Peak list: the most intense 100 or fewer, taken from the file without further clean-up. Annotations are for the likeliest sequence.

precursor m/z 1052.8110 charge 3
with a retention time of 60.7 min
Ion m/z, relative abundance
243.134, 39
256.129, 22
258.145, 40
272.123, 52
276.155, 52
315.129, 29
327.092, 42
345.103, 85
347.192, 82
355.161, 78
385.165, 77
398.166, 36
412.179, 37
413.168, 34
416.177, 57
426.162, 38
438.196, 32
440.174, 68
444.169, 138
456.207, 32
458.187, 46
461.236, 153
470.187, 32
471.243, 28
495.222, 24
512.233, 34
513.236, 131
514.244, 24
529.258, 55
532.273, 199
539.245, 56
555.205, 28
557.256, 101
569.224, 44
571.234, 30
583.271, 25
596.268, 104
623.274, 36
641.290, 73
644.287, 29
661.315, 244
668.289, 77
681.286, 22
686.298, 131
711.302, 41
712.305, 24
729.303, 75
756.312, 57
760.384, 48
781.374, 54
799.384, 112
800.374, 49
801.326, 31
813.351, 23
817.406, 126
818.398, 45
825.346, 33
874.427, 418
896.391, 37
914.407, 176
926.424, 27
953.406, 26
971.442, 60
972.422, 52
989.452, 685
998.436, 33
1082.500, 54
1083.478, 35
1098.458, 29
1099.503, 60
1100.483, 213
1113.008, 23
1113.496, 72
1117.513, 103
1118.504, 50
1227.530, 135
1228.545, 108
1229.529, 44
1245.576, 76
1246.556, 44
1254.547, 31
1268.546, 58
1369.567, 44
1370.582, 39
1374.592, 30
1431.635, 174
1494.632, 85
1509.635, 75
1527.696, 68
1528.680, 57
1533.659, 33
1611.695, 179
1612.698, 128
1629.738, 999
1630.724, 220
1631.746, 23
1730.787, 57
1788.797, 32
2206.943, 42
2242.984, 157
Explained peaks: 276.155: y2 +EK | 347.192: y3 +A | 461.236: y4 +N | 532.273: y5 +A | 661.315: y6 +E | 760.384: y7 +V | 817.406: y8 +G | 874.427: y9 +G | 989.452: y10 +N[Deamidated] | 1117.513: y11 +Q | 1245.576: y12 +Q | 1431.635: y14 +GE | 1629.738: y16 +PT | 1730.787: y17 +T | 2242.984: y23 | 345.103: b4 | 444.169: b5 +V | 557.256: b6 +L | 686.298: b7 +E | 799.384: b8 +L | 914.407: b9 +D | 1082.500: b11 +PA | 1527.696: b16 | 258.145: y2-H2O | 644.287: y6-NH3 | 800.374: y8-NH3 | 971.442: y10-H2O | 972.422: y10-NH3 | 1099.503: y11-H2O | 1100.483: y11-NH3 | 1113.008: y23-H2O++ | 1113.496: y23-NH3++ | 327.092: b4-H2O | 426.162: b5-H2O | 539.245: b6-H2O | 668.289: b7-H2O | 781.374: b8-H2O | 896.391: b9-H2O | 416.177: a5 | 529.258: a6 | 243.134: int(LE) | 256.129: int(GTP) | 272.123: int(GDV) | 315.129: int(GEQ) | 355.161: int(PAGE) | 456.207: int(PAGET) | 471.243: int(LELD) | 641.290: int(PTGEQQ)
Candidates:
  GDGDVLELDPAGETGTPTGEQQN[Deamidated]GGVEANAEK, probability 0.99
Modifications: deamidation on N23
Molecular formula: C128H202N36O57
Calculated mass: 3155.4015 Da
Error: +3.1 ppm
Bonds covered: 21 of 31
Protein: Uncharacterized protein (SMACR_00557, A0A8S9A5M3)
Location: 143-174
Precursor neutral mass: 3155.411 Da

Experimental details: Taxon: Sordaria macrospora. The sample: strain: R19027 (wild type); genotype: wild type; genome: PRJNA391581; material: mycelium; time: 7 days; medium: BMM liquid medium; method: trypsin digestion, pH 8. Proteolysis: trypsin.